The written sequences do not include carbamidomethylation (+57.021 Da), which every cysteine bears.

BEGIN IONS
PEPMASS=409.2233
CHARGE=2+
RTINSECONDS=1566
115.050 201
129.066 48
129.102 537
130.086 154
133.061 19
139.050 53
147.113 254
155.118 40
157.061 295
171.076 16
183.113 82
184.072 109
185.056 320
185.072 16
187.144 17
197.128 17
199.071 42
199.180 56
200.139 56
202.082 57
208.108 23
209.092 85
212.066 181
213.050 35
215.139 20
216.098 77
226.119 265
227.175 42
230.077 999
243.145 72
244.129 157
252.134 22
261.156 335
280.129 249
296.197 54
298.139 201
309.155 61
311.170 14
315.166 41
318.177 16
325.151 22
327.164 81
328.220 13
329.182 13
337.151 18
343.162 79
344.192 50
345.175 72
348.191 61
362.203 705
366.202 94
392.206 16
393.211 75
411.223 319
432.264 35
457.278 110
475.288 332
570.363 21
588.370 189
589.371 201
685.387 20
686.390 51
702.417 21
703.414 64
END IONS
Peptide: N(deam)NLLTNK
Confidence: 95%
Other contenders: nothing close
Modified residues: deamidation on N1 | Chemical formula: C34H60N10O13 | Calculated monoisotopic mass: 816.4341 Da | Intensity explained: 59% | Backbone bonds with an ion: 6 of 6 | Protein's organism: Homo sapiens | Observed mass: 816.432 Da | Order not shown by the fragments: none
Assigned peaks: 230.077 (b2), 362.203 (y3), 129.102 (y1-H2O), 261.156 (y2), 475.288 (y4), 147.113 (y1), 588.370 (y5), 212.066 (b2-H2O), 244.129 (y2-NH3), 130.086 (y1-NH3), 457.278 (y4-H2O), 343.162 (b3), 216.098 (int TN), 243.145 (y2-H2O), 345.175 (y3-NH3), 202.082 (a2), 199.180 (int LL-CO), 344.192 (y3-H2O), 227.175 (int LL), 315.166 (a3), 213.050 (b2-NH3), 325.151 (b3-H2O), 702.417 (y6), 570.363 (y5-H2O), 685.387 (y6-NH3), 215.139 (int LT), 197.128 (int LT-H2O), 187.144 (int LT-CO), 311.170 (int LTN-H2O), 329.182 (int LTN), 328.220 (int LLT)

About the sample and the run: Taxonomy: Homo sapiens. Proteolysis: trypsin. Fragmentation type: HCD.